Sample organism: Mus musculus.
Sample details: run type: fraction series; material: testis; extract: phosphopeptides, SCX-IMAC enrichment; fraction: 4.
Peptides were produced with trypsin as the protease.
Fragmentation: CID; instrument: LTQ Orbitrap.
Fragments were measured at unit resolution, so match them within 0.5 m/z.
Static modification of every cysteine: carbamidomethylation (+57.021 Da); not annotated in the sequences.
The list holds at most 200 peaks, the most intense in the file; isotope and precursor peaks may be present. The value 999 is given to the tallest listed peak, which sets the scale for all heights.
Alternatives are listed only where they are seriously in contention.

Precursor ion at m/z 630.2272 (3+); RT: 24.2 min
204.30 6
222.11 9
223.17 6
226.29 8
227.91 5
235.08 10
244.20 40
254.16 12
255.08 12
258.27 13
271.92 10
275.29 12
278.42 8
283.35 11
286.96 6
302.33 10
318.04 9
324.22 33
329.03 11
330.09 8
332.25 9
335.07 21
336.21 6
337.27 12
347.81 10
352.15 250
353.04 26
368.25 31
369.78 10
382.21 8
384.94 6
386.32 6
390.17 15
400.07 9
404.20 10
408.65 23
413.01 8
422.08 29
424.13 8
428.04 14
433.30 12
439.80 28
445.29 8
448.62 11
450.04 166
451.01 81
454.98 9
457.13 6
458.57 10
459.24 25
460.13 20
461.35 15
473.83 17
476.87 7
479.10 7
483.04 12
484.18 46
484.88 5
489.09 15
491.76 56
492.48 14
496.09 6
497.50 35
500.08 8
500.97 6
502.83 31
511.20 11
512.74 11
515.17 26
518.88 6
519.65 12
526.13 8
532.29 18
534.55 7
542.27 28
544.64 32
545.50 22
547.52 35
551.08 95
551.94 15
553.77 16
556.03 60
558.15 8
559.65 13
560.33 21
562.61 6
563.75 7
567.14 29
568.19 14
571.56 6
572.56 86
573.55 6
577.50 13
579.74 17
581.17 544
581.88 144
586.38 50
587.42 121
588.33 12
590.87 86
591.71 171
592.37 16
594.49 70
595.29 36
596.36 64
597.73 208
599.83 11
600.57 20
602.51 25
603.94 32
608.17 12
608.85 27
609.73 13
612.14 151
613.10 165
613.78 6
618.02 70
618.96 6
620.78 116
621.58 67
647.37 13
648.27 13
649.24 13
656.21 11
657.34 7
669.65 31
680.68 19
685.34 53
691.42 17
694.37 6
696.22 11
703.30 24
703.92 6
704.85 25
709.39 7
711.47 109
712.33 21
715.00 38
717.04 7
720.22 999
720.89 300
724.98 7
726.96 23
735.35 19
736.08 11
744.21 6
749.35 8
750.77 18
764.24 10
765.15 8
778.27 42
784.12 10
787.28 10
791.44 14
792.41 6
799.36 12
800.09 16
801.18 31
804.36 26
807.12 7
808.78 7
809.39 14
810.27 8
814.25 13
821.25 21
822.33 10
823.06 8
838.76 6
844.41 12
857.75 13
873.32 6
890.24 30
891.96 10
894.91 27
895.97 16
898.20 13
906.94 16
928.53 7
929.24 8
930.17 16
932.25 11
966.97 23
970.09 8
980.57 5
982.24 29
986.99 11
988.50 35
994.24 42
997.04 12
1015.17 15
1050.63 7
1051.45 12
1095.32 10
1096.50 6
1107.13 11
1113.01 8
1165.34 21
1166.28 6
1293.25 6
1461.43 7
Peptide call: GGS(ph)PAPACESCNCADQK
How sure: secure
Modifications: phosphorylation on S3
Formula: C68H110N23O32PS3
Theoretical neutral mass: 1887.6587 Da
Share of listed intensity explained: 31%
Backbone bonds with an ion: 6 of 16
Annotated peaks: 352.15 (b(5)-H3PO4); 353.04 (b(5)-H3PO4+i); 450.04 (b(5)); 491.76 (y(8)(2+)); 497.50 (b(10)(2+)); 556.03 (y(9)(2+)); 597.73 (precursor-H3PO4(3+)); 618.02 (b(7)); 618.96 (b(7)+i); 711.47 (y(12)-H2O(2+) or y(12)-NH3(2+)); 720.22 (y(12)(2+)); 778.27 (b(8)); 804.36 (y(14)(2+)); 982.24 (y(8)); 994.24 (b(10))